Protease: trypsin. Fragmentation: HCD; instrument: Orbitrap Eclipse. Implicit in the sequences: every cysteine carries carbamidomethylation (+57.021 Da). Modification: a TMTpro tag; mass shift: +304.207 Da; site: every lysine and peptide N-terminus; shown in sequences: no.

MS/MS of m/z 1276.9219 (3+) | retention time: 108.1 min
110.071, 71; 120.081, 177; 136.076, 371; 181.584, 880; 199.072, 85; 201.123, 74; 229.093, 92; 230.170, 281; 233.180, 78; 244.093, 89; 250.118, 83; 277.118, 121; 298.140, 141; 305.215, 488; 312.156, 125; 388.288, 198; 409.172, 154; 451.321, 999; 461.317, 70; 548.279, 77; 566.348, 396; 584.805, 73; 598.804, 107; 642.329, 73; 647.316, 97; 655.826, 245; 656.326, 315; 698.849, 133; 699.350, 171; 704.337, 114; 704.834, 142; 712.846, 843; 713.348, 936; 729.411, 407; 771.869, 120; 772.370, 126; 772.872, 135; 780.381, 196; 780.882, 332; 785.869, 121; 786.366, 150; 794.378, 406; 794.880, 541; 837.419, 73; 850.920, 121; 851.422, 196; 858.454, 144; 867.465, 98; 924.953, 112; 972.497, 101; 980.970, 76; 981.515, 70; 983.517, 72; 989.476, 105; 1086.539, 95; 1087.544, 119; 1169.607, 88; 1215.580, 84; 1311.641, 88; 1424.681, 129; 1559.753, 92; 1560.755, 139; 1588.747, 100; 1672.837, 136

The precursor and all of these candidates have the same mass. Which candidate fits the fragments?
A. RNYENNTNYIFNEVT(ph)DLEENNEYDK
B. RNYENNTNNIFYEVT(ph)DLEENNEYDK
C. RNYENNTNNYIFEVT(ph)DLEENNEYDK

C fits best. The counts of b and y ions that match are 13 for A, 15 for B and 17 for C.

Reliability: 99%
Fragment annotation: 451.321: y1; 713.348: b9^2+ isotope; 712.846: b9^2+; 794.880: b10^2+ isotope; 305.215: cleaved tag; 729.411: y3; 794.378: b10^2+; 566.348: y2; 136.076: immonium Y; 656.326: b8^2+ isotope; 655.826: b8^2+; 851.422: b11^2+ isotope; 120.081: immonium F; 786.366: b10-17^2+ isotope; 858.454: y4; 704.834: b9-17^2+ isotope; 1424.681: b9; 785.869: b10-17^2+; 850.920: b11^2+; 277.118: internal-FE; 1087.544: y6 isotope; 704.337: b9-17^2+; 598.804: b7^2+; 972.497: y5; 867.465: b4; 647.316: b8-17^2+; 1086.539: y6; 229.093: internal-NN; 244.093: internal-EN; 1215.580: y7; 548.279: b6^2+; 461.317: b1; 981.515: b5